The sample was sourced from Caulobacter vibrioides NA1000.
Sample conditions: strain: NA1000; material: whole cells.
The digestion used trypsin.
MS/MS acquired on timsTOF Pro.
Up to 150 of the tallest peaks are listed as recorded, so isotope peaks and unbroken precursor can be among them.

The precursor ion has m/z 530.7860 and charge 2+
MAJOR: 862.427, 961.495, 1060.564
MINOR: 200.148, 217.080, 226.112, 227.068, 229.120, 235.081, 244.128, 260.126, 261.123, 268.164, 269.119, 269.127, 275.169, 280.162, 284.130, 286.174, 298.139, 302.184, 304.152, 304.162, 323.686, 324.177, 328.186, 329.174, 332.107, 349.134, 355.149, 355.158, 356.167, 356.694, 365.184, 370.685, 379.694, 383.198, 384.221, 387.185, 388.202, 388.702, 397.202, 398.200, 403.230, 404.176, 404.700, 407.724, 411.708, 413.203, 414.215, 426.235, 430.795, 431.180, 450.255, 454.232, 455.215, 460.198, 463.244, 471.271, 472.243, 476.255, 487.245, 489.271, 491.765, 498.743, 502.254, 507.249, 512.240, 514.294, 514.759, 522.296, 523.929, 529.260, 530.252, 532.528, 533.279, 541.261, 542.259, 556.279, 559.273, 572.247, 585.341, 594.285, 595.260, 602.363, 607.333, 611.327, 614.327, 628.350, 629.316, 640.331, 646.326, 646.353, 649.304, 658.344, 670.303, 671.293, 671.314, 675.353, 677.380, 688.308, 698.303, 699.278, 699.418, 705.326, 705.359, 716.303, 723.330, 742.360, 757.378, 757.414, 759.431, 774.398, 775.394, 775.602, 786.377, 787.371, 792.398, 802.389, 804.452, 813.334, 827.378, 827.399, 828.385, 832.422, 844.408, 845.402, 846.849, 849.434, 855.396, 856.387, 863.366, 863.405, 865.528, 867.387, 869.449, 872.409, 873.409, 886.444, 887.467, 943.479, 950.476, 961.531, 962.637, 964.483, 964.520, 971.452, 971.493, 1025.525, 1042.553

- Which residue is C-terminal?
  Arginine (R)

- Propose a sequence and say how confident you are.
  - VVSEDKVER: 0.99

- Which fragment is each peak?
  217.080 (int(SE)); 229.120 (int(VE)); 244.128 (int(DK)); 268.164 (b3-H2O); 286.174 (b3); 304.162 (y2); 332.107 (int(SED)); 388.202 (y6^2+); 403.230 (y3); 431.180 (int(VSED)); 472.243 (y8-H2O^2+); 512.240 (b5-H2O); 514.294 (y4-NH3); 640.331 (b6-H2O); 646.353 (y5); 658.344 (b6); 757.378 (y6-H2O); 757.414 (b7); 775.394 (y6); 862.427 (y7); 886.444 (b8); 943.479 (y8-H2O); 961.495 (y8); 1060.564 (precursor)

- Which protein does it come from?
  NAD(P)H:FMN oxidoreductase family protein (CCNA_01516, A0A0H3C7J6), residues 20 to 28.

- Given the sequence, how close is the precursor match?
  Compared with the calculated m/z (530.7853), the error amounts to +1.3 ppm.

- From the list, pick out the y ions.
  y2, y3, y5, y6, y7 and y8.

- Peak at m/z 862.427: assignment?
  The m/z 862.427 peak is y7, meaning the last 7 residues (SEDKVER), charge 1+.